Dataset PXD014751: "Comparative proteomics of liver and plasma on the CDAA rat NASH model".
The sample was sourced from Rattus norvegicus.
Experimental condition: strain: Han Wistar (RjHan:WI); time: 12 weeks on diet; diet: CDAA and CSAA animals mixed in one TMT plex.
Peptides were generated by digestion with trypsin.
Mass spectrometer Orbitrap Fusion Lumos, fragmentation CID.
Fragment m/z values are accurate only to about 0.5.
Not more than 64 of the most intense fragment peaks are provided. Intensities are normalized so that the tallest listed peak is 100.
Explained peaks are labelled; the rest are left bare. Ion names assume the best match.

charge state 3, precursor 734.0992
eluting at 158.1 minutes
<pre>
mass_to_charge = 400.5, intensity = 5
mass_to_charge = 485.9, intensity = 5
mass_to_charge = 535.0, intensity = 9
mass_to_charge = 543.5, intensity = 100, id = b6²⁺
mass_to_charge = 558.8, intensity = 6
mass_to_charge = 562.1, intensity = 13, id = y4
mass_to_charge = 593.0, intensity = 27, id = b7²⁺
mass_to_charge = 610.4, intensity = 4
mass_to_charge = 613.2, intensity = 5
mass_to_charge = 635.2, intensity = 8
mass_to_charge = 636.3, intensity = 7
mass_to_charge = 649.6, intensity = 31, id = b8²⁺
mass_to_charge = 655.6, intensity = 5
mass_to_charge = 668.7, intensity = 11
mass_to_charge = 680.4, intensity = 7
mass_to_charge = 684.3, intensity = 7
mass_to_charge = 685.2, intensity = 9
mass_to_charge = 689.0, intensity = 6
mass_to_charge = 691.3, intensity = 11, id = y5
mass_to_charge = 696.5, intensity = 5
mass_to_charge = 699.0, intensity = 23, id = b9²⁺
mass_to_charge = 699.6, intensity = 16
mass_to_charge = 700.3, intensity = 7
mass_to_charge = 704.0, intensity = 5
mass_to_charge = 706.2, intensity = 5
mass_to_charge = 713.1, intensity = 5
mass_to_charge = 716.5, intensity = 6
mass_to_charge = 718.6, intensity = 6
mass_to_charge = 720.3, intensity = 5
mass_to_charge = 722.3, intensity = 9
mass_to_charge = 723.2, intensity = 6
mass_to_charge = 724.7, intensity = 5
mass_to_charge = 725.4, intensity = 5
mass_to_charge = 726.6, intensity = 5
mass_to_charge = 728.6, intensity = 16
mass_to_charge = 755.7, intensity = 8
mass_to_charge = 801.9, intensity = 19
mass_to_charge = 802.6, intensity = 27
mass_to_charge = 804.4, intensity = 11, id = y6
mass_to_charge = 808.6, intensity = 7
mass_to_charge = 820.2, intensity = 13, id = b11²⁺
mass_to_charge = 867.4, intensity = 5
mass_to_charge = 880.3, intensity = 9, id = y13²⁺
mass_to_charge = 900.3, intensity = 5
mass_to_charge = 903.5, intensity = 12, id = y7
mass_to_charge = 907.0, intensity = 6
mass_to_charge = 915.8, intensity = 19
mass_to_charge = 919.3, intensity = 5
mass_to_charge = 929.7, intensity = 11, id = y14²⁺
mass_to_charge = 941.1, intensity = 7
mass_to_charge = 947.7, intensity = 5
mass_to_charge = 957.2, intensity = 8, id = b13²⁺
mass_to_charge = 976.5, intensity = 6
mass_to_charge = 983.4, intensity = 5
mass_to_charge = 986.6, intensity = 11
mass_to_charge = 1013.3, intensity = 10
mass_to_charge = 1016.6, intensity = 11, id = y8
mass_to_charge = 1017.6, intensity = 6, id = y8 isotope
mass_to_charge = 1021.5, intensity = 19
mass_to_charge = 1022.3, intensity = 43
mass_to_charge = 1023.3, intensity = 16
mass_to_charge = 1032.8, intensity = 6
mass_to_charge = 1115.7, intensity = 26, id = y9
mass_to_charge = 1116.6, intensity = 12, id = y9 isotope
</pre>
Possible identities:
#1 [TMT6plex]-LVK[TMT6plex]GNDVLVIEC[Carbamidomethyl]NLR (0.99)
Calculated monoisotopic mass: 2199.2815 Da; Share of listed intensity explained: 43%; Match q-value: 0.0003; Species: Rattus norvegicus; Peptide ends: one end was not made by the enzyme